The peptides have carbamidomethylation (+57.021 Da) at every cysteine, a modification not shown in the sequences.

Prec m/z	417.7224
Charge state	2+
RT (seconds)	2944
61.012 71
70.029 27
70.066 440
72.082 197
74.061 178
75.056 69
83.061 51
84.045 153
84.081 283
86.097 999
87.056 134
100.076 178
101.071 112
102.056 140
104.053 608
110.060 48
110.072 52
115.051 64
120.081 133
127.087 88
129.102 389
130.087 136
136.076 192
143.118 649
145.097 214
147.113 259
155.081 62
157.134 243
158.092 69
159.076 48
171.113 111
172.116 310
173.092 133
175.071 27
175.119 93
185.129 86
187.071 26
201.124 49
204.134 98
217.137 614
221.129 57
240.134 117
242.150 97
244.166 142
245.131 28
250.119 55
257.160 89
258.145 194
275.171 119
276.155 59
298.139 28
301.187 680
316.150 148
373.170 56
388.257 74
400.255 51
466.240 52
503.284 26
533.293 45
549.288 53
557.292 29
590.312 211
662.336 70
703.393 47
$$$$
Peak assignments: 147.11 (y1 +K), 275.17 (y2 +Q), 388.26 (y3 +I), 503.28 (y4 +D), 590.31 (y5 +S), 703.39 (y6 +L), 245.13 (b2 +ML), 129.10 (y1-H2O), 130.09 (y1-NH3), 257.16 (y2-H2O), 258.15 (y2-NH3), 217.14 (a2), 298.14 (internal LSD-H2O), 316.15 (internal LSD), 84.05 (Q-NH3 immonium), 84.08 (K-NH3 immonium), 86.10 (L/I immonium), 101.07 (Q immonium), 104.05 (M immonium)
Sequence: MLSDIQK
Match confidence: 0.99
Molecular formula: C35H63N9O12S; Calculated monoisotopic mass: 833.4317 Da; Error: -1.7 ppm; Matched intensity: 44%; Backbone bonds with an ion: 6 of 6; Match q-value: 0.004

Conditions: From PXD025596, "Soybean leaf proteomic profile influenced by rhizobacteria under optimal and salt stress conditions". Source organism: Glycine max. Recorded for this sample: material: leaf; setting: growth chamber, vermiculite; time: 28 days after planting. Digestion was done with trypsin. The mass spectrometer was Q Exactive HF.